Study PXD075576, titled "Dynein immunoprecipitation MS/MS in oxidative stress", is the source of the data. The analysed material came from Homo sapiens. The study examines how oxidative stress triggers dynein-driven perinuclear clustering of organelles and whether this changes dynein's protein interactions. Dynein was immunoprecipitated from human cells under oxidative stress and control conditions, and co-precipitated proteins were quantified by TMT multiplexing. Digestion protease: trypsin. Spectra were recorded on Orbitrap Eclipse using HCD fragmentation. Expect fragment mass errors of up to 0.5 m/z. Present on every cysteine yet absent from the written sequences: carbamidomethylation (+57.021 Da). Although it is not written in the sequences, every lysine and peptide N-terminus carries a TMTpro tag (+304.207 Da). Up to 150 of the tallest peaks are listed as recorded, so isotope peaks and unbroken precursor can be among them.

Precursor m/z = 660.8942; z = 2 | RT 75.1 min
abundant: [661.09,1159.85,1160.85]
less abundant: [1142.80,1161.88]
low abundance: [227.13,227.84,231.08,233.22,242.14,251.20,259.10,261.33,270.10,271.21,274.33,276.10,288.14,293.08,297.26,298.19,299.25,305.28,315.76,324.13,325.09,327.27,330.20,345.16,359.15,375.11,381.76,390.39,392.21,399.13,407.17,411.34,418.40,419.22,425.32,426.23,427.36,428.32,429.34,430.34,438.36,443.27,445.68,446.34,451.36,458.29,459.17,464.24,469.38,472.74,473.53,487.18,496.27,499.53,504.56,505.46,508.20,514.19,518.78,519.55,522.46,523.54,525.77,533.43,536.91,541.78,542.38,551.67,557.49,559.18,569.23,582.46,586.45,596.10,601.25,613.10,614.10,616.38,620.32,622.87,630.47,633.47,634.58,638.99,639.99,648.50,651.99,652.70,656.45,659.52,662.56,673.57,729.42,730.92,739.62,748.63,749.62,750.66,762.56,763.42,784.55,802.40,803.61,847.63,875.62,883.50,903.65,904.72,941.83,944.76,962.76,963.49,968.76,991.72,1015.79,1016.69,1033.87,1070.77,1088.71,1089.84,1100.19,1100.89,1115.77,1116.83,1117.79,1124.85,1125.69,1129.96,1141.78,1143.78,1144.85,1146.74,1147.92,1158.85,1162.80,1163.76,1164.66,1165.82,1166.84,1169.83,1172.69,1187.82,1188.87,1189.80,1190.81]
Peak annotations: 673.57 [y6], 903.65 [y8 +TE], 418.40 [b1 +L], 648.50 [b3 +TE], 762.56 [b4 +N], 875.62 [b5 +L], 962.76 [b6 +S], 1146.74 [b8 +AL], 944.76 [b6-H2O], 1015.79 [b7-H2O], 1016.69 [b7-NH3], 390.39 [a1], 651.99 [parent-H2O^2+], 419.22 [b1 isotope], 763.42 [b4 isotope], 904.72 [y8 isotope], 1147.92 [b8 isotope]
Candidate sequences:
1. LTENLSALR - firm, 99%
PTMs: only the fixed ones | Precursor mass error: +0.4 ppm | Matched intensity: 10% | Bonds covered: 6 of 8 | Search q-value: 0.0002 | Species: Homo sapiens | Neutral mass: 1319.774 Da | Stretches of unproven order: T2-E3, A7-L8